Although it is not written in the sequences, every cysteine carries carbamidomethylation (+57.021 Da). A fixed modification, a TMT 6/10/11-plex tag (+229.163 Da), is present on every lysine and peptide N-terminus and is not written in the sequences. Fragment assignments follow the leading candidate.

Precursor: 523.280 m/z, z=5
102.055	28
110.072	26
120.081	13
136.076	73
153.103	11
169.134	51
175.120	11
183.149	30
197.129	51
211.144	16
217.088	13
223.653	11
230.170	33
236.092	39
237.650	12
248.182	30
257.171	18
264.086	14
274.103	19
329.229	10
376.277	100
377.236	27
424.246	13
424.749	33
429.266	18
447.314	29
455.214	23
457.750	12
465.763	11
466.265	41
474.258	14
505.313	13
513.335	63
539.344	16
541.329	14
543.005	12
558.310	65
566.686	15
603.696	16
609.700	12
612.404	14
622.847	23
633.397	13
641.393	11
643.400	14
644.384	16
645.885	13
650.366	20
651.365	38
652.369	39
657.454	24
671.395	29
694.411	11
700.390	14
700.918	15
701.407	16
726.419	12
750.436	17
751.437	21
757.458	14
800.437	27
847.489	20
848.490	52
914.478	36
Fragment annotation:
102.055: immonium E
110.072: immonium H
136.076: immonium Y
230.170: whole tag
257.171: y2^2
274.103: int. TGD
376.277: y1
429.266: b2
455.214: int. PLED
474.258: y6^2
513.335: y2
558.310: b3
612.404: y3
622.847: y9^2
643.400: a4
671.395: b4
757.458: y4-H2O
800.437: b5
914.478: b6
Ranked matches:
  QAEIENPLEDPVTGDYVHK, 99%
Chemical formula: C110[13C]8H184N26[15N]2O38; Intensity explained: 41%; Bonds covered: 10 of 18; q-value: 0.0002; Protein match: V-type proton ATPase 116 kDa subunit a 1 (Atp6v0a1, P25286); Residues: 199-217; Protein's organism: Rattus norvegicus; Order taken from the database: Q1-A2, P7-D10, P11-T13, G14-Y16

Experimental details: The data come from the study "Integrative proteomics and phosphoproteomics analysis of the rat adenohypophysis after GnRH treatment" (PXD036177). This sample is of Rattus norvegicus origin. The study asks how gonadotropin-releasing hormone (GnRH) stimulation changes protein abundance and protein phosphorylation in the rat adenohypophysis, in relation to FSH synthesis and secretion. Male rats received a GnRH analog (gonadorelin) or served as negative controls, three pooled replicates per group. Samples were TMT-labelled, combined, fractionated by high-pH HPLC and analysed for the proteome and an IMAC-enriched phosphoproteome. Sample details: material: adenohypophysis; multiplexed conditions: negative control and GnRH (gonadorelin) treated. The peptides result from digestion with trypsin. How were the spectra acquired? On Q Exactive HF, using HCD.